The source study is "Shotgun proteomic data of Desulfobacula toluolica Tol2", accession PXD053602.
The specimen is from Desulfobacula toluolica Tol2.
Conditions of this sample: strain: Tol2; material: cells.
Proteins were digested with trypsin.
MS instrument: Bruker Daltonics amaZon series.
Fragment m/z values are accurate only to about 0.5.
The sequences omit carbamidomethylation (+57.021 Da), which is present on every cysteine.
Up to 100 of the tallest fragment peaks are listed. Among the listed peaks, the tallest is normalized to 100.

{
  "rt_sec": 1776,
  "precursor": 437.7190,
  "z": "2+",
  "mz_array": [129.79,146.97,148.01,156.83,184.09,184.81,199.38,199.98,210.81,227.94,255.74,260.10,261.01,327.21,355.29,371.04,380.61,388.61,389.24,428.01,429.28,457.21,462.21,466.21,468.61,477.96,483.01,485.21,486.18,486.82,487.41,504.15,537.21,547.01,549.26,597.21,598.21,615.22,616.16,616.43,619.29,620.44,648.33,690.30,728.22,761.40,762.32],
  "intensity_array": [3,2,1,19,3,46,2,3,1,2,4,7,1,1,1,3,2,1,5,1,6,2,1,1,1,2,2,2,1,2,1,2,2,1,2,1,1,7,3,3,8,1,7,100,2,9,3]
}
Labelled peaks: 146.97: y1 +K | 260.10: y2 +L | 389.24: y3 +E | 504.15: y4 +D | 619.29: y5 +D | 690.30: y6 +A | 761.40: y7 +A | 184.81: b2 +IA | 615.22: b6 | 156.83: a2 | 227.94: a3 | 616.16: b6 isotope | 620.44: y5 isotope | 762.32: y7 isotope
Possible identities:
  IAADDELK (99%)
Molecular formula: C37H63N9O15 | Calculated monoisotopic mass: 873.4444 Da | Share of listed intensity explained: 76% | Cleavages seen: 7 of 7 | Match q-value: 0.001 | Source protein: Enoyl-CoA hydratase/isomerase related to dienoyl-CoA hydratase (TOL2_C38220, K0NPB9) | Precursor neutral mass: 873.423 Da | Order not shown by the fragments: none